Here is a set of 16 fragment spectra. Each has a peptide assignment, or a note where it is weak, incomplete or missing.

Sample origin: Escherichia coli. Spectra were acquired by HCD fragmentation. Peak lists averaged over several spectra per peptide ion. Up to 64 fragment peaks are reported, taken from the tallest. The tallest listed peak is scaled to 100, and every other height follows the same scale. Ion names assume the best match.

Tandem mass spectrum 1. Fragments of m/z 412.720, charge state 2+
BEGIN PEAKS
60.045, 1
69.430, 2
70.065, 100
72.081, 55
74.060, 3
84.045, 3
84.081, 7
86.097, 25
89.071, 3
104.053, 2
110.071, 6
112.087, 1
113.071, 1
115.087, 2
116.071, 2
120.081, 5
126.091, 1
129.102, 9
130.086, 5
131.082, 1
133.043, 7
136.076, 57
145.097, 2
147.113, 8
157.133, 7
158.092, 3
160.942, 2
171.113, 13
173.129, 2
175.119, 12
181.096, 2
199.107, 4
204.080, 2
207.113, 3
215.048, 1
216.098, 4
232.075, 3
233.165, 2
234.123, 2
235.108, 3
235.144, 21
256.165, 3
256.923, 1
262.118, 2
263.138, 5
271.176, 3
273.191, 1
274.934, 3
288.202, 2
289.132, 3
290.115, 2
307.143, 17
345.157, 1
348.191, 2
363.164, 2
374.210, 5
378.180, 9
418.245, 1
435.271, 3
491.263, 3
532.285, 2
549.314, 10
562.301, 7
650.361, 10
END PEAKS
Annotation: y1 +K (147.11); y2 +C[Carbamidomethyl] (307.14); y3 +A (378.18); y4 +L (491.26); y5 +A (562.30); b2 +VY (263.14); y1-H2O (129.10); y1-NH3 (130.09); y2-H2O (289.13); y2-NH3 (290.12); a2 (235.14); internal AC[Carbamidomethyl]-CO (204.08); internal YA-CO (207.11); internal AC[Carbamidomethyl] (232.08); internal YA (235.11); internal ALA (256.17); internal LAC[Carbamidomethyl] (345.16); internal YAL (348.19); immonium V (72.08); immonium K-NH3 (84.08); immonium L/I (86.10); immonium C(cam) (133.04); immonium Y (136.08)
Candidate: VYALAC[Carbamidomethyl]K (99%)

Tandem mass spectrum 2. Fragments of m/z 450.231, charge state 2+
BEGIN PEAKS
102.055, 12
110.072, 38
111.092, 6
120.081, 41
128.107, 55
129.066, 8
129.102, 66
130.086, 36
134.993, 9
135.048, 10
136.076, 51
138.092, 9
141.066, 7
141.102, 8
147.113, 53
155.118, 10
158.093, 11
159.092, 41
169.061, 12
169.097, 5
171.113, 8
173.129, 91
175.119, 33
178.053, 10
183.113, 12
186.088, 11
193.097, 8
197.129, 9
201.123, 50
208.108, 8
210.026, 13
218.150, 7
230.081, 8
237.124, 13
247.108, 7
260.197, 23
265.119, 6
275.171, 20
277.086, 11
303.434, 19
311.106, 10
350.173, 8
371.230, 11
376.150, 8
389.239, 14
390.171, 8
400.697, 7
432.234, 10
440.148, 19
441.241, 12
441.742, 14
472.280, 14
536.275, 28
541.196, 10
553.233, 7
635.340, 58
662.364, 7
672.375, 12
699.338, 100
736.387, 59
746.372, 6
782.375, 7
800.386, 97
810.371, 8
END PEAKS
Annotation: y1 +K (147.11); y2 +L (260.20); y3 +E (389.24); y4 +M[Oxidation] (536.28); y5 +Y (699.34); y5++ (350.17); y6 +T (800.39); y6++ (400.70); b2 +VT (201.12); y1-H2O (129.10); y1-NH3 (130.09); y3-H2O (371.23); y4-CH4SO (472.28); y5-CH4SO (635.34); y6-CH4SO (736.39); y6-H2O (782.38); b2-H2O (183.11); a2 (173.13); internal TY-CO (237.12); internal TY-H2O (247.11); internal TY (265.12); internal M[Oxidation]E (277.09); internal YM[Oxidation] (311.11); internal M[Oxidation]EL (390.17); internal YM[Oxidation]E (440.15); internal TYM[Oxidation]E (541.20); internal YM[Oxidation]EL (553.23); immonium E (102.06); immonium Y (136.08)
Candidate: VTYM[Oxidation]ELK (99%)

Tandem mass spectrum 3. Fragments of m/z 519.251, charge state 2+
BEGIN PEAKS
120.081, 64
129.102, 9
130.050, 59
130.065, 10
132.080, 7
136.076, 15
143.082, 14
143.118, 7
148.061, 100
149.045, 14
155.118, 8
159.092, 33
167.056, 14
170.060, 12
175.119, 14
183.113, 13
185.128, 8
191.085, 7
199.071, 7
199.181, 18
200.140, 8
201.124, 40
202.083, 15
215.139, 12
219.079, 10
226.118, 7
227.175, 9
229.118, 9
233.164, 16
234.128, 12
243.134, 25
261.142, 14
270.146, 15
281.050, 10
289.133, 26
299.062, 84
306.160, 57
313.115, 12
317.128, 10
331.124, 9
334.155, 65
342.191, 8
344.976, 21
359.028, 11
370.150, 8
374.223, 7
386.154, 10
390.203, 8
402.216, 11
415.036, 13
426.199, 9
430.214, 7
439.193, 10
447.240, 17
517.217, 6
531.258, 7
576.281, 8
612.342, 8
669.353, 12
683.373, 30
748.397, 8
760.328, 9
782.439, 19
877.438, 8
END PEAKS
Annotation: y1 +E (148.06); y2 +I (261.14); b2 +WF (334.16); b3 +I (447.24); b4 +E (576.28); y1-H2O (130.05); y2-H2O (243.13); b6-NH3 (760.33); a2 (306.16); internal ESN-H2O (313.12); internal ESN (331.12); internal FIE (390.20); immonium F (120.08); immonium W (159.09)
Candidate: WFIESNIE (99%)

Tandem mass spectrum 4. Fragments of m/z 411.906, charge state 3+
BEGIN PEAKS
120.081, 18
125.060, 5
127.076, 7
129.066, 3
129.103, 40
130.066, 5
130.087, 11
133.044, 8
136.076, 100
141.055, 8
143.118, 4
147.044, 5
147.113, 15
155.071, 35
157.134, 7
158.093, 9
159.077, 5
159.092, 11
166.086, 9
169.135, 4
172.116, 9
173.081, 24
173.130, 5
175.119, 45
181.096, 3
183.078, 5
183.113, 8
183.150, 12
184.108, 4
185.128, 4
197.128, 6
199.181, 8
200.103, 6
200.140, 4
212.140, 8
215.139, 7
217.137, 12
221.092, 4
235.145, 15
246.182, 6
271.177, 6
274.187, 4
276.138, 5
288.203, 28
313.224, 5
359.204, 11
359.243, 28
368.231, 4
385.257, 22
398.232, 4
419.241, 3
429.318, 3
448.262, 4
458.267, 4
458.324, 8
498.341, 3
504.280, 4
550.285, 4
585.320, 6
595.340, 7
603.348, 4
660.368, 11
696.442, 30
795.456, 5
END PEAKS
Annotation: y1 +R (175.12); y2 +I (288.20); y3 +P (385.26); y4 +L (498.34); y6 +PT (696.44); y1-NH3 (158.09); y2-NH3 (271.18); y3-NH3 (368.23); a2 (235.15); immonium Y (136.08)
Candidate: YVM[Oxidation]KPTLPIR (99%)

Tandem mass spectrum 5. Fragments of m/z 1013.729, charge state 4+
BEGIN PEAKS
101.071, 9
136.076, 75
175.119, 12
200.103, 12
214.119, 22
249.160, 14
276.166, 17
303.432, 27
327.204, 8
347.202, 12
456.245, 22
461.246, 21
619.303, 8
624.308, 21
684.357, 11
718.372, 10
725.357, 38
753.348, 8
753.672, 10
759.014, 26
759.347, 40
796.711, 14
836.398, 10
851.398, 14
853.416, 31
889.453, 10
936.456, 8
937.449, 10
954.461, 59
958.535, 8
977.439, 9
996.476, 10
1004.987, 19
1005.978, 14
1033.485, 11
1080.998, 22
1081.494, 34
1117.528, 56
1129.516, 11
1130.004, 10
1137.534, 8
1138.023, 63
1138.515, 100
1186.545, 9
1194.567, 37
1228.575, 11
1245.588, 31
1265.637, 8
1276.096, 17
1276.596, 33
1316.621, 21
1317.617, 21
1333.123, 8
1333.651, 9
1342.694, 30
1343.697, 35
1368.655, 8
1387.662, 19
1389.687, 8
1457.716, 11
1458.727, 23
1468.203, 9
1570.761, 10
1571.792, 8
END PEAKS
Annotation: y1 +R (175.12); y2 +T (276.17); y3 +A (347.20); y4 +N (461.25); y5 +Y (624.31); y6 +T (725.36); y7 +Q (853.42); y8 +T (954.46); y9 +Y (1117.53); y10 +Q (1245.59); y11 +A (1316.62); y12 +A (1387.66); b9 (977.44); b20++ (1081.00); b21++ +N[Deamidated] (1138.52); b21+++ (759.35); b23++ +IY (1276.60); b23+++ (851.40); b24++ +L (1333.12); b25++ +A (1368.66); b26+++ +A (936.46); b27++ +Q (1468.20); b28+++ +Y (1033.49); y7-NH3 (836.40); y8-NH3 (937.45); y10-NH3 (1228.58); b21-H2O++ (1129.52); b21-NH3++ (1130.00); b22-NH3++ (1186.55); a2 (249.16); internal AQ (200.10); immonium Q (101.07); immonium Y (136.08); b20++ 13C (1081.49); y11 13C (1317.62)
Candidate: YIGN[Deamidated]GDRAETYTGGLKYDANN[Deamidated]IYLAAQYTQTYNATR (60%); YIGN[Deamidated]GDRAETYTGGLKYDAN[Deamidated]NIYLAAQYTQTYNATR (30%)

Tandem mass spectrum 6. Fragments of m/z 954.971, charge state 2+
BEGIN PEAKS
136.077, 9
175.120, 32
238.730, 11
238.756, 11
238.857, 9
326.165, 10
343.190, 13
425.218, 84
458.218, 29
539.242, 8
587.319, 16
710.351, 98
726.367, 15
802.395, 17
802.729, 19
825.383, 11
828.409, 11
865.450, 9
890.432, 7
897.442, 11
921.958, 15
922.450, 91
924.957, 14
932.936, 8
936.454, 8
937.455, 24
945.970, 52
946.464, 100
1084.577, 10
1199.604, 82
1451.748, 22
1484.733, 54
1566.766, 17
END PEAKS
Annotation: y1 +R (175.12); y3 +SY (425.22); y6 +GLD (710.35); y7 +D (825.38); y12 (1451.75); y12++ (726.37); y13 +D (1566.77); b2 +WR (343.19); b3 +D (458.22); b8 (1084.58); b9 +D (1199.60); b12 +GLD (1484.73); y8-NH3 (936.45); b2-NH3 (326.17); precursor-H2O++ (945.97); precursor-NH3++ (946.46); immonium Y (136.08)
Candidate: WRDWLAQKDGLDSYR (99%)

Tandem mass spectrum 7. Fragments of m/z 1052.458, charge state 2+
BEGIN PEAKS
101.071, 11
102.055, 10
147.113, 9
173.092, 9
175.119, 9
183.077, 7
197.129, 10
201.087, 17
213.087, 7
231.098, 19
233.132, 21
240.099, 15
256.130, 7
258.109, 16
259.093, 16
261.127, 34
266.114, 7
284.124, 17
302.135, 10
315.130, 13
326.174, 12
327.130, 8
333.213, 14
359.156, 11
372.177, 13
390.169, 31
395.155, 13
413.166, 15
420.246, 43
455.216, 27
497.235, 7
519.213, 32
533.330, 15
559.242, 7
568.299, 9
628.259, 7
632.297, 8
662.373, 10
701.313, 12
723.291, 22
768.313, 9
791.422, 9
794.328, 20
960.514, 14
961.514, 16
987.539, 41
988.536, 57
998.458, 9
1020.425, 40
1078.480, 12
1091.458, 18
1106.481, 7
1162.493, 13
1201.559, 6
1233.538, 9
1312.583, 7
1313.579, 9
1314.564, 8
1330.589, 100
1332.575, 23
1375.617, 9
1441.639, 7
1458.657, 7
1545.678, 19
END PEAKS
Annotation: y7 (723.29); y8 +A (794.33); y10 +PE (1020.43); y11 +A (1091.46); y12 +A (1162.49); y13 +A (1233.54); y14 +P (1330.59); y15 +Q (1458.66); y16 +S (1545.68); b2 +EA (201.09); b3 +T (302.14); b5 +EQ (559.24); y14-H2O (1312.58); b2-H2O (183.08); b3-H2O (284.12); b4-H2O (413.17); b6-H2O (628.26); a1 (102.06); a2 (173.09); internal EQG (315.13); internal TEQ (359.16); internal PAAEQ (497.24); immonium Q (101.07); y14-H2O 13C (1313.58); y14-H2O 13C2 (1314.56)
Candidate: EATEQSQPAAAPEAPAAEQGE, carrying a sodium ion in place of a proton (+21.982 Da) at an undetermined site (99%)

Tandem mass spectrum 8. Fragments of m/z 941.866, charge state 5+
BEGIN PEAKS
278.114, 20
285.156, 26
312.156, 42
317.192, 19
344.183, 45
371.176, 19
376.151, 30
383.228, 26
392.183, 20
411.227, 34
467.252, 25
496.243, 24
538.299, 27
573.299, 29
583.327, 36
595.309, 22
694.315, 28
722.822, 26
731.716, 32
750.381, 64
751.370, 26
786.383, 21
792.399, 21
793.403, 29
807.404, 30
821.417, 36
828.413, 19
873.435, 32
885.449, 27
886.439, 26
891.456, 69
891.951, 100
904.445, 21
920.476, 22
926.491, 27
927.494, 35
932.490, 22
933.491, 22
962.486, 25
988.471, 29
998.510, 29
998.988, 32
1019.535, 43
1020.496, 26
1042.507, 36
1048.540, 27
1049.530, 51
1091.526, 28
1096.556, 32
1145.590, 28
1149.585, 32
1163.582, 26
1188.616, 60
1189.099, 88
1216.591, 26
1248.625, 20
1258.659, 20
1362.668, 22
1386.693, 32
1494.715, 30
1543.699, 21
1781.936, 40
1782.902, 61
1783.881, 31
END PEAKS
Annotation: y4 (538.30); y6 +PD (750.38); y7 +A (821.42); y9 +NL (1048.54); y10 +D (1163.58); y17++ (962.49); b3 +YN[Deamidated]P (376.15); b18+++ (694.32); y32-NH3++ (1782.90); internal YEV (392.18)
Candidate: YN[Deamidated]PKVDTAPHSAFYEVPYDATTSLLDALGYIKDNLAPDLSYR (30%); YNPKVDTAPHSAFYEVPYDATTSLLDALGYIKDN[Deamidated]LAPDLSYR (20%); YNPEVDTAPHSAFYEVPYDATTSLLDALGYIKDNLAPDLSYR (10%)

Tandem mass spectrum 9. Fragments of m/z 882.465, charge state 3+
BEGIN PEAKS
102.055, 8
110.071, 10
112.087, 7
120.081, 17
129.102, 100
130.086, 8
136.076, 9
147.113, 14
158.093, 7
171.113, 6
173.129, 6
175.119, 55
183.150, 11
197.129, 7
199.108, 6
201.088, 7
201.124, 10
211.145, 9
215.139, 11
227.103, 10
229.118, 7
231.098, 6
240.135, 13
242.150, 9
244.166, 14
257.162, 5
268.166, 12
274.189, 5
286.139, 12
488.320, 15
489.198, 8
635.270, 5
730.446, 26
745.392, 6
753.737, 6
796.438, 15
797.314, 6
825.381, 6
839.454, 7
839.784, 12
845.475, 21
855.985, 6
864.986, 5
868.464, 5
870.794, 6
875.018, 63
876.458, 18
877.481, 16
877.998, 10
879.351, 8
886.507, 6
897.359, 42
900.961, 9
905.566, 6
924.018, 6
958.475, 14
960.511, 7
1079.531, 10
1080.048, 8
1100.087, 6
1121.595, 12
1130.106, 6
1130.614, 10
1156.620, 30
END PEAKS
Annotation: y1 +R (175.12); y2 +V (274.19); y4 +LT (488.32); y6 +LE (730.45); y7 +D (845.48); y10 +PVD (1156.62); y15++ (875.02); y19++ (1130.11); y19+++ (753.74); y20+++ +K (796.44); y21+++ +E (839.45); b5 (635.27); b7 +FD (897.36); b12++ (745.39); b15++ +PVD (900.96); b16++ +D (958.48); b18++ +LE (1079.53); y1-NH3 (158.09); y2-NH3 (257.16); y16-NH3++ (924.02); y19-NH3++ (1121.60); b7-H2O (879.35); b8-NH3++ (489.20); a1 (102.06); a2 (231.10); precursor-H2O+++ (876.46); internal TV-CO (173.13); internal PI-CO (183.15); internal PV (197.13); internal TV (201.12); internal PI (211.15); internal LT (215.14); internal DL (229.12); immonium R-NH3 (112.09); immonium F (120.08); y21+++ 13C (839.78); b18++ 13C (1080.05); y19++ 13C (1130.61)
Candidate: EEKPEFDPILLRPVDDLELTVR, carrying a sodium ion in place of a proton (+21.982 Da) at an undetermined site (90%)

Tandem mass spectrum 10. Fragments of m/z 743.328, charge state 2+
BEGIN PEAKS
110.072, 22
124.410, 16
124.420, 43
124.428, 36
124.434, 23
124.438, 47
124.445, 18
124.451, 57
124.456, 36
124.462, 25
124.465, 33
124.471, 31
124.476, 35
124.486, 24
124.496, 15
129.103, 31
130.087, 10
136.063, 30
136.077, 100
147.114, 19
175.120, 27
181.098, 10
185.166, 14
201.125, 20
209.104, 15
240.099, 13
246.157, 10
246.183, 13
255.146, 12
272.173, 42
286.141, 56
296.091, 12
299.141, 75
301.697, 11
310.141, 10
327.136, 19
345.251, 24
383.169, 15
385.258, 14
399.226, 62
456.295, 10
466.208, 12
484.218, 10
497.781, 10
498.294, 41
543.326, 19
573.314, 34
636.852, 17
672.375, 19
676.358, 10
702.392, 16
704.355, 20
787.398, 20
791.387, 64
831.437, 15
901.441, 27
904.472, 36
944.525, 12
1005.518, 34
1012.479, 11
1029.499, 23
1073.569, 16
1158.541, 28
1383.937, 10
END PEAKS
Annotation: y1 +R (175.12); y2 +P (272.17); y3 +L (385.26); y4 +A (456.30); y5 +S (543.33); y6 +E (672.38); y7 +D (787.40); y8 +N (901.44); b2 +YY (327.14); y2-NH3 (255.15); y9-H2O (1012.48); a2 (299.14); immonium Y (136.08)
Candidate: YYEQ[Deamidated]NDESALPR (75%); YYEQN[Deamidated]DESALPR (25%)

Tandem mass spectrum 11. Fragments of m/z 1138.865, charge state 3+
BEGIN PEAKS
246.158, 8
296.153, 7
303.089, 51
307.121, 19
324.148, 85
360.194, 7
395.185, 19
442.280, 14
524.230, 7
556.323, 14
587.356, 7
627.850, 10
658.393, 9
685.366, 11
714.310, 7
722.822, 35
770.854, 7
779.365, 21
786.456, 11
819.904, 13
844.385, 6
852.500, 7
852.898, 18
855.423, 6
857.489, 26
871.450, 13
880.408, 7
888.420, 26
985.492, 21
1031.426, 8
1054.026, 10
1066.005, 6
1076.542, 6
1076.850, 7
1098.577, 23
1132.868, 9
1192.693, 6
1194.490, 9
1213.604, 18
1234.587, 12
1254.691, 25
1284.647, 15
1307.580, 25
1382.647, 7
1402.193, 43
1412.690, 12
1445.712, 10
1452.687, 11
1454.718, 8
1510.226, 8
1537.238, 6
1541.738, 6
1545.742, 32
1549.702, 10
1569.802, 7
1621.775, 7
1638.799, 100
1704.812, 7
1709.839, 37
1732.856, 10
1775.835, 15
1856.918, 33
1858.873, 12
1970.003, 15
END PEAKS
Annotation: y4 (442.28); y5 +N (556.32); y6 +E (685.37); y7 +W (871.45); y8 +N (985.49); y9 +L (1098.58); y10 +D (1213.60); y11 +A (1284.65); y27+++ (1076.85); b2 +WH (324.15); b3 +A (395.19); b4 +E (524.23); b8 (1031.43); b9 +Y (1194.49); b10 +L (1307.58); b11++ +H (722.82); b12++ +L (779.37); b13++ +F (852.90); b14 +A (1775.84); b14++ (888.42); y14-H2O (1621.78); y26-H2O++ (1537.24); b11-NH3++ (714.31); b12-NH3++ (770.85); b13-NH3++ (844.39); a2 (296.15); precursor-H2O+++ (1132.87)
Candidate: WHAESEQYYLHLFAPEQ[Deamidated]ADLNWENPAVR (98%)

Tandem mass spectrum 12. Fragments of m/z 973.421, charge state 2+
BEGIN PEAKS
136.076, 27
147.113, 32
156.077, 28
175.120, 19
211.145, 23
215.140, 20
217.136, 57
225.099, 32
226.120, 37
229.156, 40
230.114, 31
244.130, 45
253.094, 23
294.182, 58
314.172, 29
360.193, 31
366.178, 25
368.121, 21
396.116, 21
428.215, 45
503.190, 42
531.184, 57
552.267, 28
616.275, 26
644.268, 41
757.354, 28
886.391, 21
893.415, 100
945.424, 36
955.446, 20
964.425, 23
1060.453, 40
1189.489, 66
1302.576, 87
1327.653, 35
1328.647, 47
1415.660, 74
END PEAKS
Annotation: y1 +K (147.11); y2 +F (294.18); y4 +EE (552.27); y7 +YTE (945.42); y8 +D (1060.45); y9 +E (1189.49); y10 +L (1302.58); y11 +L (1415.66); b4 (531.18); b5 +L (644.27); b6 +L (757.35); b7 +E (886.39); a4 (503.19); a5 (616.28); precursor-H2O++ (964.43); internal N[Deamidated]H-CO (225.10); internal N[Deamidated]H (253.09); internal N[Deamidated]HL (366.18); internal DN[Deamidated]H (368.12); immonium Y (136.08)
Candidate: YDN[Deamidated]HLLEDYTEEEFK (99%)

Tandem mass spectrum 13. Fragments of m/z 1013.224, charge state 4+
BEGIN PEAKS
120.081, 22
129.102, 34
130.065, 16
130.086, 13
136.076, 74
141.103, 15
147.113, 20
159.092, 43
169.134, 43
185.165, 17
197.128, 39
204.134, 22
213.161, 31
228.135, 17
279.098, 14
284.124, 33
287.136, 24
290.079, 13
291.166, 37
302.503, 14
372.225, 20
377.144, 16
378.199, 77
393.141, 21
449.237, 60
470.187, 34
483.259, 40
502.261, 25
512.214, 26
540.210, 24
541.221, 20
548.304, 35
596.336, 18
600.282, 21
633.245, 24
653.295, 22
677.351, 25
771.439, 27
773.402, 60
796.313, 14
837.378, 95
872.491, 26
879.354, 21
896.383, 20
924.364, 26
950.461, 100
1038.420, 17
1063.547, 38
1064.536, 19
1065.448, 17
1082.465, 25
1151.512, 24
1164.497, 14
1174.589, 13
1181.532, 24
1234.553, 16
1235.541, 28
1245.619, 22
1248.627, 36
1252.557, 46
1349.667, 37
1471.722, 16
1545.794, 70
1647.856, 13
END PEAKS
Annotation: y1 +K (147.11); y2 +G (204.13); y3 +S (291.17); y4 +S (378.20); y5 +A (449.24); y6 +V (548.30); y7 +E (677.35); y8 +C[Carbamidomethyl] (837.38); y9 +L (950.46); y10 +L (1063.55); y12 +GQ (1248.63); y15 +PVT (1545.79); y15++ (773.40); b2 +YD (279.10); b3 +N (393.14); b4 +F (540.21); b5 +I (653.30); b8 +GGE (896.38); b9 +W (1082.47); b10 +V (1181.53); b11 +A (1252.56); y1-H2O (129.10); y1-NH3 (130.09); y11-NH3 (1174.59); b8-NH3 (879.35); b10-NH3 (1164.50); b11-H2O (1234.55); b11-NH3 (1235.54); a4 (512.21); internal PV-CO (169.13); internal PV (197.13); internal IGG (228.14); internal PAD (284.12); internal TGQ (287.14); internal C[Carbamidomethyl]E (290.08); internal DNF (377.14); internal PADGE (470.19); internal PVTGQ (483.26); internal PVTGQL (596.34); internal PADGEY (633.25); immonium F (120.08); immonium Y (136.08); immonium W (159.09); y10 13C (1064.54)
Candidate: YDNFIGGEWVAPADGEYYQN[Deamidated]LTPVTGQLLC[Carbamidomethyl]EVASSGK (90%); YDNFIGGEWVAPADGEYYQ[Deamidated]NLTPVTGQLLC[Carbamidomethyl]EVASSGK (5%)

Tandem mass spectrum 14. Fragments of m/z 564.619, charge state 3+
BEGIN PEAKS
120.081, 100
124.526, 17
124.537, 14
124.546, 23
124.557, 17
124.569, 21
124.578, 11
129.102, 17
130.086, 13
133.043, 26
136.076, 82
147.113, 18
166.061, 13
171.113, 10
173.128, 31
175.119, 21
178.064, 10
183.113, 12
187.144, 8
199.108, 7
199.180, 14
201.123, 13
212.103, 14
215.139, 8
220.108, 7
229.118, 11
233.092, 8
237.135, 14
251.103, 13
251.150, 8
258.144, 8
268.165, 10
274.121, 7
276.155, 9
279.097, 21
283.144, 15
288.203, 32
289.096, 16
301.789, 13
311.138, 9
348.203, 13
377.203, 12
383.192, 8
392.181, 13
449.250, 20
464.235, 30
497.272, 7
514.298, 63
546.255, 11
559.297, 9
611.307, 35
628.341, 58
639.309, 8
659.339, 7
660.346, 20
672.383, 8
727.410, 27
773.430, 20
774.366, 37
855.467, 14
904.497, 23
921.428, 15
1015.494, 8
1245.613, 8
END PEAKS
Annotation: y1 +R (175.12); y2 +L (288.20); y4 +PE (514.30); y5 +N (628.34); y6 +V (727.41); y7 +Q (855.47); y8 +C[Carbamidomethyl] (1015.49); b2 +YD (279.10); b3 +L (392.18); y4-NH3 (497.27); b5-H2O (546.26); b6-H2O (659.34); a2 (251.10); immonium C(cam) (133.04); immonium Y (136.08)
Candidate: YDLATLC[Carbamidomethyl]QVNPELR (99%)

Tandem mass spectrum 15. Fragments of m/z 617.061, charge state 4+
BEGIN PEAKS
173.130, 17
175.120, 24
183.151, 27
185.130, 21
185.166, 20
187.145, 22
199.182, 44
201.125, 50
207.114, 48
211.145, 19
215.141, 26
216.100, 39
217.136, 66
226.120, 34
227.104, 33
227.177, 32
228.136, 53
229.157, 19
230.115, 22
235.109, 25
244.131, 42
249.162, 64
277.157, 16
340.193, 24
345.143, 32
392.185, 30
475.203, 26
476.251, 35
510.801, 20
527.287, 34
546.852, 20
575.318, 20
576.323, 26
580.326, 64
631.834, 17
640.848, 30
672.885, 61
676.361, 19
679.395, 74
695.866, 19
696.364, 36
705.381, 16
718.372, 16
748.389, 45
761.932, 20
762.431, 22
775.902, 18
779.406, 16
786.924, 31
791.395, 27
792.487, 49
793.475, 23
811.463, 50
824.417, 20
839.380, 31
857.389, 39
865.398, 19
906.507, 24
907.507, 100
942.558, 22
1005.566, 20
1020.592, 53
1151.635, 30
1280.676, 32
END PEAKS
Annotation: y4 (580.33); y5 +V (679.40); y6 +I (792.49); y7 +D (907.51); y8 +L (1020.59); y8++ (510.80); y9 +M (1151.64); y9++ (576.32); y10 +E (1280.68); y10++ (640.85); y12++ +SQ (748.39); b2 +YA (235.11); b7 (857.39); y10-H2O++ (631.83); y11-H2O++ (695.87); y11-NH3++ (696.36); b7-H2O (839.38); a2 (207.11); internal SQE (345.14)
Candidate: YADKMFTLSQEMLDIVNYRK (99%)

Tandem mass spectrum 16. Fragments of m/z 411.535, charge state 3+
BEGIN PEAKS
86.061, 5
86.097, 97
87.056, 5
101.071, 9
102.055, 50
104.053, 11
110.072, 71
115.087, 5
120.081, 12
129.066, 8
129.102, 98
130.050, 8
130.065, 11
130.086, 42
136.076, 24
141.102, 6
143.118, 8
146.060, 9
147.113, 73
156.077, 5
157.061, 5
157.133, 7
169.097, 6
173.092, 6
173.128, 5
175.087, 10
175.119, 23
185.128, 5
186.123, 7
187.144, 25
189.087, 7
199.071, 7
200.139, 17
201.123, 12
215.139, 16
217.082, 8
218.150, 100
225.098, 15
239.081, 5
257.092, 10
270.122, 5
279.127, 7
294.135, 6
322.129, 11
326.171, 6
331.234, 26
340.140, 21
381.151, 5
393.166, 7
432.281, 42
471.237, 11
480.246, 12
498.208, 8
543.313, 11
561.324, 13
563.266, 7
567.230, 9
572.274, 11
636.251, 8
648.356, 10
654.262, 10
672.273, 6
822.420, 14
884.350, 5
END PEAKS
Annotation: y1 +K (147.11); y2 +A (218.15); y3 +I (331.23); y4 +T (432.28); y5 +E (561.32); y6 +S (648.36); y8 +SS (822.42); y9++ +H (480.25); b4 (498.21); b6 +SS (672.27); y1-H2O (129.10); y1-NH3 (130.09); y2-H2O (200.14); y2-NH3 (201.12); y5-H2O (543.31); y9-H2O++ (471.24); y10-H2O++ (572.27); b3-H2O (393.17); b5-H2O (567.23); b6-H2O (654.26); b8-H2O (884.35); internal IA-CO (157.13); internal IA (185.13); internal TI-CO (187.14); internal SE-CO (189.09); internal SE-H2O (199.07); internal TI (215.14); internal SE (217.08); internal HS (225.10); internal W[Oxidation]H (340.14); immonium L/I (86.10); immonium E (102.06); immonium H (110.07)
Candidate: AW[Oxidation]HSSSETIAK (99%)